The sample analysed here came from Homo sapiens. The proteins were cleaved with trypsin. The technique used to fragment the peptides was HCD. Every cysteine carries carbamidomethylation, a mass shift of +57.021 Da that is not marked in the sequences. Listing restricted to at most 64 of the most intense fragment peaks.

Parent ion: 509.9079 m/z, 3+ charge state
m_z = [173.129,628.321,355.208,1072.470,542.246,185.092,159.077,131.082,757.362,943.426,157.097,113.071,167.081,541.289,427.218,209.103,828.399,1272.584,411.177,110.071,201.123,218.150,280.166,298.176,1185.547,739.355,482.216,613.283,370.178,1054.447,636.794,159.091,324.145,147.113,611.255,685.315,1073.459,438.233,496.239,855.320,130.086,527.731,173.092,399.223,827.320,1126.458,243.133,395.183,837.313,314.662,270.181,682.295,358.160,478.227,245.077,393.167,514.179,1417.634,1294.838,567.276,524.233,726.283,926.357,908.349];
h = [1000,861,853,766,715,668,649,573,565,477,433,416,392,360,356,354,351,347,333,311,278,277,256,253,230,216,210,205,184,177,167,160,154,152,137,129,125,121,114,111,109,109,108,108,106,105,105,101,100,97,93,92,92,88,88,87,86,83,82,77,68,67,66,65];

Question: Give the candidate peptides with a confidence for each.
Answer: GTPSIEDAESWHAK, probability 0.99

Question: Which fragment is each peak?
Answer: 110.07 (imm(H)) | 130.09 (y1-NH3) | 131.08 (a2) | 147.11 (y1) | 157.10 (int PS-CO) | 159.08 (b2) | 159.09 (imm(W)) | 167.08 (int PS-H2O) | 185.09 (int PS) | 201.12 (y2-NH3) | 209.10 (int HA) | 218.15 (y2) | 243.13 (int IE) | 245.08 (int ED) | 280.17 (int PSI-H2O) | 298.18 (int PSI) | 314.66 (y5++) | 324.15 (int WH) | 355.21 (y3) | 358.16 (int IED) | 370.18 (y6-H2O++) | 393.17 (int SWH-H2O) | 395.18 (int WHA) | 399.22 (int TPSI) | 411.18 (int SWH) | 427.22 (int PSIE) | 438.23 (b5-H2O) | 482.22 (int SWHA) | 527.73 (y9-H2O++) | 541.29 (y4) | 542.25 (int PSIED) | 567.28 (b6-H2O) | 613.28 (int PSIEDA) | 628.32 (y5) | 636.79 (y11++) | 682.30 (b7-H2O) | 685.32 (y12++) | 739.36 (y6-H2O) | 757.36 (y6) | 828.40 (y7) | 943.43 (y8) | 1054.45 (y9-H2O) | 1072.47 (y9) | 1185.55 (y10) | 1272.58 (y11)

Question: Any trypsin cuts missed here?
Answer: No missed sites.

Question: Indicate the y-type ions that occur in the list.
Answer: y1, y2, y3, y4, y5, y6, y7, y8, y9, y10, y11 and y12.